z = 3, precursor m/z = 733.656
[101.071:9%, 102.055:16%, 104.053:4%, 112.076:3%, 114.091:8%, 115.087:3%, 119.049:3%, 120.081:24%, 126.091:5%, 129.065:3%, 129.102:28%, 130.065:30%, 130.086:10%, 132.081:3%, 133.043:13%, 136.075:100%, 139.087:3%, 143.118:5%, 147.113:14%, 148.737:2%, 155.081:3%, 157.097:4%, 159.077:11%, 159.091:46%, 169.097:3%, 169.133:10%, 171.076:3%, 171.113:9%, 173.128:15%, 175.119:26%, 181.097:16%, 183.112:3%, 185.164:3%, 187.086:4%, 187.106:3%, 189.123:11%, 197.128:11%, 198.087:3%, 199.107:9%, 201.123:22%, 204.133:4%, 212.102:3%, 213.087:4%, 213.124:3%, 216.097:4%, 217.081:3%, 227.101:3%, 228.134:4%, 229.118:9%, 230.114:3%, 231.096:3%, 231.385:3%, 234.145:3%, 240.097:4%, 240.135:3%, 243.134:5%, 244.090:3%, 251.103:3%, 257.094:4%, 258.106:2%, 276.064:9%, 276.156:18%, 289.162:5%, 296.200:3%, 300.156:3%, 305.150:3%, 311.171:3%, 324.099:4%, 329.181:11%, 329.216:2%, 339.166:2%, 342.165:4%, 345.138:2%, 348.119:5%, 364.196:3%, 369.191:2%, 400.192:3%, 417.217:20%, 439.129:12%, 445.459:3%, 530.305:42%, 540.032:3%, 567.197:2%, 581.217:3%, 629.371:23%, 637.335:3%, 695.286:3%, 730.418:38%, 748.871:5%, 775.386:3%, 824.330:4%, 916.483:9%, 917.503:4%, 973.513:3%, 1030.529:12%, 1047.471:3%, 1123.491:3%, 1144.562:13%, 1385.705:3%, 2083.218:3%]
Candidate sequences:
1. [+42.0106]-VYC[+57.0215]DMNTENGGWTVIQNR | 99%
Chemical formula: C92H139N27O32S2 | Share of listed intensity explained: 45% | From protein: Fibrinogen beta chain (FGB, P02675) | Protein positions: 268-285 | Protein's organism: Homo sapiens | Stretches of unproven order: V1-Y2, C3-N9
Interpreted peaks:
ion	m/z
imm Q	101.071
imm E	102.055
imm M	104.053
a1	114.091
imm C(cam)	133.043
imm Y	136.075
imm W	159.091
y1	175.119
y2	289.162
b2	305.150
int NTE	345.138
y3-NH3	400.192
y3	417.217
int YC[+57.0215]D	439.129
y4	530.305
y5	629.371
y6	730.418
y7	916.483
y8	973.513
y9	1030.529

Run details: The sample was taken from Homo sapiens. Sample details: run type: fraction series; material: post-mortem brain tissue; clinical group: dementia; fraction: ERLIC fraction 11. The proteins underwent trypsin digestion. Note that fragmentation was by HCD.